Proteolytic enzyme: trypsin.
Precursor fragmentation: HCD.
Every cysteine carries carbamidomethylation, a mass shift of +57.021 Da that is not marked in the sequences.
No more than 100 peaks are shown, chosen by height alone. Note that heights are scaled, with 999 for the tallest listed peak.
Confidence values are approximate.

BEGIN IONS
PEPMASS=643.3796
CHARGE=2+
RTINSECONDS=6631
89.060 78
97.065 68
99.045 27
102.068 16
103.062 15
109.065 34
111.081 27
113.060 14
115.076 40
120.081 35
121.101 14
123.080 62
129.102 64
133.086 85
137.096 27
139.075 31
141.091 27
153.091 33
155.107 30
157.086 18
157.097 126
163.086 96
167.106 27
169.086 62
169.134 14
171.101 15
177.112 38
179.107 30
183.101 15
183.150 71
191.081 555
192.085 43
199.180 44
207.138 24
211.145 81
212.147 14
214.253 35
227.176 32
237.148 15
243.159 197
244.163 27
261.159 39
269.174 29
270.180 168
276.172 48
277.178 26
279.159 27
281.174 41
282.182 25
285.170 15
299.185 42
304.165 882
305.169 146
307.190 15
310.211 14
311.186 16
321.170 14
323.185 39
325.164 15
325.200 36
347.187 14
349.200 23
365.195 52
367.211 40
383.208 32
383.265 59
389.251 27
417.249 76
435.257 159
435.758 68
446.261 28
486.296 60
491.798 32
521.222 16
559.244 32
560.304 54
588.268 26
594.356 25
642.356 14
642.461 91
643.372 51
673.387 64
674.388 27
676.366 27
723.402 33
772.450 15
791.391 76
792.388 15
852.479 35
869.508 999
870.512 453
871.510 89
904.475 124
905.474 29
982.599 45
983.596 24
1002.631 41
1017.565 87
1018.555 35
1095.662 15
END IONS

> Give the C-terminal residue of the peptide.
K = lysine.

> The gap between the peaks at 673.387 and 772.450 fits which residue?
Between the peaks lies a gap of 99.063, matching valine (V), for which the residue mass is 99.068.

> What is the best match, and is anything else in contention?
{"[Carbamyl]-FLIPVLNGLEK": "firm"}

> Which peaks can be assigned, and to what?
120.081	F immonium
129.102	y1-H2O
163.086	a1
183.150	int. IP-CO
191.081	b1
192.085	b1 isotope
199.180	int. LI-CO
211.145	int. IP
212.147	int. IP isotope
227.176	int. LI
276.172	a2
304.165	b2
305.169	b2 isotope
310.211	int. IPV
389.251	a3
417.249	b3
435.257	y8 2+
435.758	y8 2+ isotope
446.261	y4
491.798	y9 2+
560.304	y5
594.356	int. PVLNGL
673.387	y6
674.388	y6 isotope
772.450	y7
852.479	y8-NH3
869.508	y8
870.512	y8 isotope
871.510	y8 2nd isotope
982.599	y9
983.596	y9 isotope

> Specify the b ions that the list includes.
b1, b2 and b3.

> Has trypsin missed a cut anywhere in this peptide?
Count: 0.